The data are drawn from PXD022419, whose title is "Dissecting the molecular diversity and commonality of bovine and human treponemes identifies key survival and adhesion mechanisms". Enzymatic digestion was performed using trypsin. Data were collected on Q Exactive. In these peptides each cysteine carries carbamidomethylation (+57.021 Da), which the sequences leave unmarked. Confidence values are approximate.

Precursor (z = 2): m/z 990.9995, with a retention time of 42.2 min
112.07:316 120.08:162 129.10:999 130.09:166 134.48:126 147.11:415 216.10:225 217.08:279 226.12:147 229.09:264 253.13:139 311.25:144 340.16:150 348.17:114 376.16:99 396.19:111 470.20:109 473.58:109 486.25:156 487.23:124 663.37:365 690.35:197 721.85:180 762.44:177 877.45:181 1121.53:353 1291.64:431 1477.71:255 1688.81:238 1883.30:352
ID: KNNFSVGIEDDVTNTSIK
Chance of being right: 90%
Modifications: none; Precursor mass error: +2.2 ppm; Intensity explained: 65%; Backbone bonds with an ion: 6 of 17; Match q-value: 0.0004; Protein: Pyruvate ferredoxin/flavodoxin oxidoreductase (TPE_0803, S6A867); Residues: 388-405
Assignments: 120.08 immonium F | 129.10 y1-H2O | 130.09 y1-NH3 | 147.11 y1 | 216.10 internal TN | 226.12 b2-NH3 | 229.09 internal NN | 340.16 b3-NH3 | 376.16 internal NNF | 486.25 b4-H2O | 487.23 b4-NH3 | 663.37 y6 | 690.35 b6 | 762.44 y7 | 877.45 y8 | 1121.53 y10 | 1291.64 y12